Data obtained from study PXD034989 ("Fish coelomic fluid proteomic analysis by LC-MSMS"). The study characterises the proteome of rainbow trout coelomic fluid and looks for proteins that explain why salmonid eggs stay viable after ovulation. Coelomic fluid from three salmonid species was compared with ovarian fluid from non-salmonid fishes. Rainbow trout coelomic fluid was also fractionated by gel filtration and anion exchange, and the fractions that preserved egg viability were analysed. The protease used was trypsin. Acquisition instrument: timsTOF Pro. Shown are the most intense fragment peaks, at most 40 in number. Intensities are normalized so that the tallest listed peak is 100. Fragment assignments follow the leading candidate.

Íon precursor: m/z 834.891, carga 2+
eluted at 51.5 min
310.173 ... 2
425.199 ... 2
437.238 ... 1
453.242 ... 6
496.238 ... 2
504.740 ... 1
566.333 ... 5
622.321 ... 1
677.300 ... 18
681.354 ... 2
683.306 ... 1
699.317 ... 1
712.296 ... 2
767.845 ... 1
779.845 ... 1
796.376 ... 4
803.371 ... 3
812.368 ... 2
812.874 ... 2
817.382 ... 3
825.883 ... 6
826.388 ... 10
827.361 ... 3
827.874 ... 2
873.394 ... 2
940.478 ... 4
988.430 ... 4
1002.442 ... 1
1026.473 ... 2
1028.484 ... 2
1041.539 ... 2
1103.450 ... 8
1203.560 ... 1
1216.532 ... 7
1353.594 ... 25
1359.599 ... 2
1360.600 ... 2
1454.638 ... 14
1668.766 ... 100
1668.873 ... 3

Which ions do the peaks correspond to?
310.173 (y2); 425.199 (y3); 496.238 (y4); 873.394 (y7); 988.430 (y8); 1103.450 (y9); 1216.532 (y10); 1353.594 (y11); 677.300 (y11²⁺); 1454.638 (y12); 453.242 (b4); 566.333 (b5); 681.354 (b6); 796.376 (b7); 1026.473 (b9); 1359.599 (b12); 504.740 (b9-H2O²⁺); 825.883 (p-H2O²⁺); 1668.766 (p); 826.388 (p-H2O²⁺+i); 1360.600 (b12+i)

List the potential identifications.
* TLTHLDDTEFADYK, very high, 99%

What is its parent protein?
Apolipoprotein A-I-2-like (A0A8C1PRZ5, Cyprinus carpio), residues 50 to 63 (not unique: other genes encoding it, 4).